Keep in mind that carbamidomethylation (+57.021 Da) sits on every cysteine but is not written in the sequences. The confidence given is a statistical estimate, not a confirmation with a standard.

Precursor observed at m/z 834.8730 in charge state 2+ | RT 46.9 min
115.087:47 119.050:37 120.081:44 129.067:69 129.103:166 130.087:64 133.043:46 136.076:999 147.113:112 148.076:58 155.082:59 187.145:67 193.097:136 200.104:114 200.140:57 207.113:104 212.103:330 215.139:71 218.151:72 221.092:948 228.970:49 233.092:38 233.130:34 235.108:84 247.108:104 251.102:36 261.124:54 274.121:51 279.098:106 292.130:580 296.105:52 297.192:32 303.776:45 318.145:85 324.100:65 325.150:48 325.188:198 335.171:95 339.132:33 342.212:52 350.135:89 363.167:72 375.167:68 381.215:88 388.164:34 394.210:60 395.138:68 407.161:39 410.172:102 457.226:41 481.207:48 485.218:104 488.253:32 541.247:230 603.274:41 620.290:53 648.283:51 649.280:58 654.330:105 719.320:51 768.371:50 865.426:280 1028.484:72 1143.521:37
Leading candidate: YGAAYDYPNLCYAK, 0.99
Mods: only the fixed ones; Calculated monoisotopic mass: 1667.7290 Da; Mass error: +1.5 ppm; Bond coverage: 12 of 13; Measured neutral mass: 1667.731 Da
Interpreted peaks:
  136.076 Y immonium
  221.092 b(2)
  292.130 b(3)
  212.103 int PN
  865.426 y(7)
  541.247 y(4)
  325.188 int PNL
  129.103 y(1)-H2O
  193.097 a(2)
  200.104 int GAA
  147.113 y(1)
  279.098 int YD
  654.330 y(5)
  207.113 int AY-CO
  485.218 int PNLC
  335.171 a(4)
  350.135 int AYD
  381.215 y(3)
  235.108 int AY
  1028.484 y(8)
  218.151 y(2)
  363.167 b(4)
  129.067 int GA
  375.167 int YPN
  395.138 int CYA
  324.100 int CY
  130.087 y(1)-NH3
  200.140 y(2)-H2O
  261.124 int YP
  296.105 int CY-CO
  274.121 b(3)-H2O
  719.320 int PNLCYA
  648.283 int PNLCY
  768.371 y(6)
  133.043 C(cam) immonium
  1143.521 y(9)
  251.102 int YD-CO
  388.164 int NLC
  233.130 int YP-CO
  488.253 int YPNL

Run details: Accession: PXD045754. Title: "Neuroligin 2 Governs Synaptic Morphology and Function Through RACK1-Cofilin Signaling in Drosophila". The sample under study is from Drosophila melanogaster. Sample details: extract: affinity pull-down. Proteolysis: trypsin. Measured on Q Exactive (HCD).